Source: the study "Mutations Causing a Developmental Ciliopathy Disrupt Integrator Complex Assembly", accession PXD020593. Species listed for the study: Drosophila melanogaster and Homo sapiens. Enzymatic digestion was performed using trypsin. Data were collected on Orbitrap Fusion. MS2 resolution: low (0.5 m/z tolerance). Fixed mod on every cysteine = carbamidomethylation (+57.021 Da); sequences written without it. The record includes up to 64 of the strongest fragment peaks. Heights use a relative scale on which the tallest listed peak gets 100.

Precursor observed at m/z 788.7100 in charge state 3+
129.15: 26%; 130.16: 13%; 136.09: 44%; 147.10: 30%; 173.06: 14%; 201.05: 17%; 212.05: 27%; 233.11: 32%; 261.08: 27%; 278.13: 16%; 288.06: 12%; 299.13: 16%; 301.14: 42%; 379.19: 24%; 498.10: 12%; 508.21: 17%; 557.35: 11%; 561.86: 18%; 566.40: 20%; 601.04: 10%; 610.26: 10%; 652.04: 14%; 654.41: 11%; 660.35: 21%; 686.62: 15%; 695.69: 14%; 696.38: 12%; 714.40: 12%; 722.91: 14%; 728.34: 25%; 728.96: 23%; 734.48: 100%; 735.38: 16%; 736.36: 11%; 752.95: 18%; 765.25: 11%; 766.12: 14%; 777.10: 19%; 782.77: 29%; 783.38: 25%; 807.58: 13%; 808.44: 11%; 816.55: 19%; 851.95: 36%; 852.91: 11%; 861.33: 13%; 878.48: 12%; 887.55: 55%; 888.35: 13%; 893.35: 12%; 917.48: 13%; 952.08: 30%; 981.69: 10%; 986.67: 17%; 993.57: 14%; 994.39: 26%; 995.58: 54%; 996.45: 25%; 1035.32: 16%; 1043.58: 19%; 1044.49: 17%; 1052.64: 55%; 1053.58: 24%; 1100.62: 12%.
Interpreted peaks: 129.15 [y1-H2O]; 136.09 [imm Y]; 147.10 [y1]; 233.11 [a2]; 261.08 [b2]; 278.13 [y2]; 379.19 [y3]; 508.21 [y4]; 566.40 [y10^2]; 610.26 [y11^2]; 660.35 [y12^2 or y6-H2O]; 695.69 [y13^2]; 734.48 [y21^3]; 765.25 [y7]; 782.77 [p-H2O^3]; 816.55 [y15^2]; 851.95 [y16^2]; 861.33 [b8]; 887.55 [y17^2]; 893.35 [y8]; 952.08 [y18^2]; 993.57 [b19^2]; 994.39 [y9]; 995.58 [y19^2]; 1052.64 [y20^2]
Leading candidate: YPNSEAAQLATSHTQSAVETMK
Estimated confidence: 99%
Mods: none; Calculated mass: 2363.1063 Da; Precursor error: +0.8 ppm; Bond coverage: 18 of 21; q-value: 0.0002; Protein: ATP-dependent RNA helicase (cg9143, Q6NQY9); Organism: Drosophila melanogaster; Order not shown by the fragments: A10-T11, S16-V18